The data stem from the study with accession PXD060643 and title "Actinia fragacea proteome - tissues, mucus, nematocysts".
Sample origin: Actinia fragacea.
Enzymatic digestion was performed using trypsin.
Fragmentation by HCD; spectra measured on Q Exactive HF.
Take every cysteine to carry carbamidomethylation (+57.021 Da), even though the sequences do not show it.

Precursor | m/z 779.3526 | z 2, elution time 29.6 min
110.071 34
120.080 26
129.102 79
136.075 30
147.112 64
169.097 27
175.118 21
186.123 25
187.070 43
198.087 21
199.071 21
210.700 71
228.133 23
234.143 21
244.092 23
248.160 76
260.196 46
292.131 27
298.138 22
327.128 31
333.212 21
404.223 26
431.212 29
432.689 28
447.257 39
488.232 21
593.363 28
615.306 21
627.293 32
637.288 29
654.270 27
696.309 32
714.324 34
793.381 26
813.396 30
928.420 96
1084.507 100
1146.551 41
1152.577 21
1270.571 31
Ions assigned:
m/z 147.112: y1+ +K
m/z 248.160: y2+ +T
m/z 627.293: y5+ +SYE
m/z 714.324: y6+ +S
m/z 813.396: y7+ +V
m/z 928.420: y8+ +D
m/z 1084.507: y10+ +GV
m/z 1270.571: y12+ +GE
m/z 187.070: b2+ +EG
m/z 129.102: y1-H2O+
m/z 696.309: y6-H2O+
m/z 327.128: b4-H2O+
m/z 244.092: int(GEG)
m/z 136.075: imm. Y
Peptide candidates:
  EGTGEGVDVSSYETK - fairly high, 90%
Modifications: none; Formula: C64H100N16O29; Explained intensity: 49%; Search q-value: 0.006; Measured neutral mass: 1556.691 Da